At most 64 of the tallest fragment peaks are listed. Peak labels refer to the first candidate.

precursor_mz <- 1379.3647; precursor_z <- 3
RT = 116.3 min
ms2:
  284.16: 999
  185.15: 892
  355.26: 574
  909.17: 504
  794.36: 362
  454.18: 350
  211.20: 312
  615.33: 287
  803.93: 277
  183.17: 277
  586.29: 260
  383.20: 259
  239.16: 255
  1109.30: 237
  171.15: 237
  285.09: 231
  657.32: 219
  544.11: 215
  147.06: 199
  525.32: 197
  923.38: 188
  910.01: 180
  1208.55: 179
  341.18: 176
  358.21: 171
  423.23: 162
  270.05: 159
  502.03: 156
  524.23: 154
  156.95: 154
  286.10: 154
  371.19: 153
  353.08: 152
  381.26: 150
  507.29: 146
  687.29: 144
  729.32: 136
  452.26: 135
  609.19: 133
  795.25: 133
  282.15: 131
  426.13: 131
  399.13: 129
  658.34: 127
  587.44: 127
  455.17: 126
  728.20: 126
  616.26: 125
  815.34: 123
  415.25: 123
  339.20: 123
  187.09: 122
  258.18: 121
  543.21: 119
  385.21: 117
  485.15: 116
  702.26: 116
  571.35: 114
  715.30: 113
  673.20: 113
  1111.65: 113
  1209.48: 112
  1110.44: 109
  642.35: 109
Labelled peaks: y1 (147.06), y3 (423.23), y4 (586.29), y5 (657.32), y6 (794.36), y7 (923.38), y9 (1208.55), y13++ (803.93), y15++ (909.17), b2 (185.15), b3 (284.16), b4 (383.20), b6 (571.35), b7 (642.35), b5-H2O (452.26), a4 (355.26), y4 isotope (587.44), y6 isotope (795.25), y9 isotope (1209.48)
Best match: LAVVSTANQDSPLM(+15.99)GEAISGASGFPILGLDVWEHAYYLK
Confidence: strong, 90%
Theoretical neutral mass: 4135.0612 Da
Explained intensity: 44%
Bond coverage: 14 of 38
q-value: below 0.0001
Observed mass: 4135.072 Da
Residues whose order the peaks leave open: L1-A2, S5-T6, N8-F24, P25-I26, L27-D30, V31-W32, Y37-L38

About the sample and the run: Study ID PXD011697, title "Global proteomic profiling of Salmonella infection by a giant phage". The sample was sourced from Salmonella phage SPN3US. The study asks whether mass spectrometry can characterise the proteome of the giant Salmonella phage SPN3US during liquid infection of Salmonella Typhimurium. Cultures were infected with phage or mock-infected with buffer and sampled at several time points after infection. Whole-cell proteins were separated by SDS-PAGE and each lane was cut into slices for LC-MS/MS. Experimental condition: material: cells; medium: M9CA medium with glucose. The digestion used trypsin. Spectra from Orbitrap Fusion Lumos. Fragment m/z values are accurate only to about 0.5.